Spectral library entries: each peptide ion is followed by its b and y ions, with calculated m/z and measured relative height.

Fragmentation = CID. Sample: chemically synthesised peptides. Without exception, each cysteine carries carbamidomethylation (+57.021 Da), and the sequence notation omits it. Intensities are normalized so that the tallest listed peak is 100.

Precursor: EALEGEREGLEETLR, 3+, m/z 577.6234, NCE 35
(175.119, 3) "y1"
(201.087, 1) "b2"
(259.650, 1) "y4++"
(288.203, 6) "y2"
(314.171, 1) "b3"
(324.172, 6) "y5++"
(380.714, 6) "y6++"
(389.251, 14) "y3"
(409.224, 3) "y7++"
(443.214, 2) "b4"
(473.746, 5) "y8++"
(486.225, 2) "b9++"
(500.235, 1) "b5"
(518.293, 30) "y4"
(542.767, 8) "b10++"
(551.796, 24) "y9++"
(607.288, 6) "b11++"
(616.318, 9) "y10++"
(629.278, 4) "b6"
(644.828, 100) "y11++"
(647.336, 47) "y5"
(709.350, 47) "y12++"
(760.420, 6) "y6"
(765.892, 20) "y13++"
(817.441, 4) "y7"
(946.484, 1) "y8"

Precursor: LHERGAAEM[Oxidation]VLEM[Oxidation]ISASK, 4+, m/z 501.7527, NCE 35
(234.145, 4) "y2"
(251.150, 2) "b2"
(305.182, 5) "y3"
(326.670, 4) "y6++"
(337.827, 5) "b9+++"
(368.198, 1) "b7++"
(370.850, 11) "b10+++"
(391.192, 7) "y7++"
(392.214, 18) "y4"
(408.545, 48) "b11+++"
(447.734, 9) "y8++"
(451.559, 13) "b12+++"
(506.237, 12) "b9++"
(538.266, 8) "b14+++"
(542.273, 4) "y15+++"
(555.772, 100) "b10++"
(567.276, 8) "b15+++"
(585.287, 6) "y16+++"
(612.314, 27) "b11++"
(619.966, 2) "b17+++"
(630.973, 1) "y17+++"
(652.333, 17) "y6"
(676.835, 10) "b12++"
(750.353, 23) "b13++"
(781.376, 41) "y7"
(894.460, 3) "y8"

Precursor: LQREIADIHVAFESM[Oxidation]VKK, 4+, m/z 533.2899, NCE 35
(187.642, 1) "y3++"
(242.150, 16) "b2"
(264.150, 1) "b4++"
(275.208, 1) "y2"
(295.490, 1) "y7+++"
(304.675, 13) "y5++"
(320.692, 3) "b5++"
(352.192, 1) "y9+++"
(356.211, 9) "b6++"
(359.533, 2) "b9+++"
(369.197, 2) "y6++"
(374.276, 3) "y3"
(392.556, 3) "b10+++"
(398.251, 11) "b3"
(413.725, 3) "b7++"
(416.235, 3) "b11+++"
(435.573, 100) "y11+++"
(442.731, 7) "y7++"
(465.258, 8) "b12+++"
(470.267, 6) "b8++"
(473.915, 14) "y12+++"
(478.250, 11) "y8++"
(497.594, 26) "y13+++"
(508.272, 9) "b13+++"
(521.312, 23) "y4"
(527.294, 25) "b4"
(527.784, 3) "y9++"
(538.796, 2) "b9++"
(578.303, 8) "y15+++"
(586.294, 9) "b15+++"
(588.330, 5) "b10++"
(596.313, 26) "y10++"
(608.344, 12) "y5"
(619.317, 15) "b16+++"
(623.849, 12) "b11++"
(630.336, 32) "y16+++"
(640.378, 10) "b5"
(652.855, 18) "y11++"
(662.016, 14) "b17+++"
(673.023, 11) "y17+++"
(697.383, 7) "b12++"
(710.369, 37) "y12++"
(711.415, 10) "b6"
(737.386, 5) "y6"
(745.887, 40) "y13++"
(761.904, 14) "b13++"
(802.429, 17) "y14++"
(805.420, 1) "b14++"
(826.442, 15) "b7"
(866.951, 8) "y15++"
(878.938, 1) "b15++"
(884.455, 3) "y7"
(928.472, 3) "b16++"
(939.526, 2) "b8"
(955.492, 3) "y8"

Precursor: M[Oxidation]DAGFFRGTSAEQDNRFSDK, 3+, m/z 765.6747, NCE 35
(262.140, 3) "y2"
(263.070, 16) "b2"
(334.107, 16) "b3"
(349.172, 6) "y3"
(383.696, 68) "y6++"
(391.128, 6) "b4"
(421.187, 3) "b7++"
(441.209, 6) "y7++"
(496.240, 26) "y4"
(500.221, 6) "b9++"
(505.239, 39) "y8++"
(538.197, 3) "b5"
(543.737, 3) "b10++"
(569.760, 10) "y9++"
(579.256, 13) "b11++"
(648.794, 6) "y11++"
(652.341, 10) "y5"
(685.265, 10) "b6"
(699.318, 19) "y12++"
(707.806, 10) "b13++"
(727.829, 16) "y13++"
(805.880, 16) "y14++"
(841.366, 6) "b7"
(879.414, 16) "y15++"
(881.411, 32) "y7"
(900.392, 13) "b16++"
(952.948, 32) "y16++"
(973.926, 29) "b17++"
(981.459, 42) "y17++"
(999.435, 10) "b9"
(1009.470, 26) "y8"
(1017.442, 100) "b18++"
(1074.491, 71) "y19++"
(1086.467, 10) "b10"
(1138.512, 3) "y9"
(1157.504, 6) "b11"
(1209.549, 6) "y10"
(1286.547, 16) "b12"
(1529.633, 29) "b14"

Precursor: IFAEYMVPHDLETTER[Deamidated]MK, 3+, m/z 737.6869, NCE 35
(261.160, 8) "b2"
(332.197, 3) "b3"
(461.239, 3) "b4"
(564.281, 1) "y4"
(624.303, 4) "b5"
(630.798, 1) "y10++"
(658.821, 1) "b11++"
(665.329, 2) "y5"
(679.324, 10) "y11++"
(723.342, 11) "b12++"
(728.859, 14) "y12++"
(755.343, 4) "b6"
(766.376, 3) "y6"
(773.866, 1) "b13++"
(794.379, 13) "y13++"
(854.412, 8) "b7"
(875.911, 23) "y14++"
(888.911, 1) "b15++"
(895.419, 2) "y7"
(940.432, 18) "y15++"
(967.454, 7) "b16++"
(975.950, 100) "y16++"
(1032.974, 1) "b17++"
(1049.485, 10) "y17++"
(1357.642, 3) "y11"

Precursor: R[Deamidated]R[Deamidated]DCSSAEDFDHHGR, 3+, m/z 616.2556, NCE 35
(232.140, 2) "y2"
(253.633, 9) "y4++"
(315.178, 2) "b2"
(369.199, 6) "y3"
(384.680, 7) "y6++"
(430.204, 2) "b3"
(442.194, 8) "y7++"
(506.258, 5) "y4"
(542.234, 5) "y9++"
(585.750, 11) "y10++"
(590.235, 41) "b4"
(621.285, 1) "y5"
(629.266, 15) "y11++"
(709.281, 21) "y12++"
(739.784, 2) "b12++"
(766.795, 100) "y13++"
(768.354, 25) "y6"
(836.824, 4) "b14++"
(845.337, 12) "y14++"
(1079.406, 1) "b9"
(1341.501, 1) "b11"

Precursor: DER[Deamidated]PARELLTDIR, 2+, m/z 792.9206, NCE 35
(288.203, 100) "y2"
(592.343, 11) "y10++"
(649.323, 22) "b11++"
(670.886, 24) "y11++"
(726.353, 19) "b6"
(730.446, 3) "y6"
(735.407, 63) "y12++"
(855.396, 2) "b7"
(859.488, 1) "y7"
(1081.564, 1) "b9"
(1182.611, 7) "b10"
(1183.679, 3) "y10"
(1297.638, 96) "b11"
(1410.722, 2) "b12"

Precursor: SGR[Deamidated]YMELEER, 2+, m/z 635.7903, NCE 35
(302.146, 27) "b3"
(304.162, 17) "y2"
(338.169, 2) "y5++"
(433.204, 32) "y3"
(465.209, 14) "b4"
(485.221, 2) "y7++"
(546.288, 33) "y4"
(563.763, 23) "y8++"
(592.274, 3) "y9++"
(596.250, 11) "b5"
(675.331, 47) "y5"
(725.292, 6) "b6"
(806.371, 71) "y6"
(838.376, 8) "b7"
(967.419, 7) "b8"
(969.435, 100) "y7"
(1096.462, 4) "b9"

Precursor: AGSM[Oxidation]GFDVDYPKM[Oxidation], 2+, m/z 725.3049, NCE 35
(216.098, 1) "b3"
(294.148, 11) "y2"
(363.133, 5) "b4"
(384.683, 2) "y6++"
(391.201, 100) "y3"
(515.731, 3) "y8++"
(544.242, 1) "y9++"
(554.264, 42) "y4"
(567.223, 4) "b6"
(617.760, 4) "y10++"
(642.782, 9) "b12++"
(661.276, 12) "y11++"
(669.291, 37) "y5"
(682.250, 28) "b7"
(689.786, 24) "y12++"
(768.360, 19) "y6"
(781.319, 8) "b8"
(883.387, 19) "y7"
(896.345, 38) "b9"
(1030.455, 8) "y8"
(1059.409, 71) "b10"
(1087.476, 17) "y9"
(1156.462, 3) "b11"
(1234.512, 3) "y10"
(1284.557, 13) "b12"

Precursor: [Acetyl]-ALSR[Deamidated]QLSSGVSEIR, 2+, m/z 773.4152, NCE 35
(288.203, 18) "y2"
(314.171, 6) "b3"
(374.203, 1) "y7++"
(417.246, 12) "y3"
(471.256, 5) "b4"
(472.246, 2) "b9++"
(504.278, 100) "y4"
(599.315, 13) "b5"
(603.346, 9) "y5"
(616.833, 5) "y11++"
(660.367, 44) "y6"
(686.359, 3) "b13++"
(712.399, 60) "b6"
(716.891, 18) "y13++"
(747.400, 29) "y7"
(799.431, 11) "b7"
(834.432, 48) "y8"
(886.463, 2) "b8"
(943.484, 2) "b9"
(947.516, 16) "y9"
(1042.553, 86) "b10"
(1075.574, 15) "y10"
(1129.585, 8) "b11"
(1232.659, 1) "y11"
(1258.627, 3) "b12"
(1319.691, 3) "y12"
(1371.711, 22) "b13"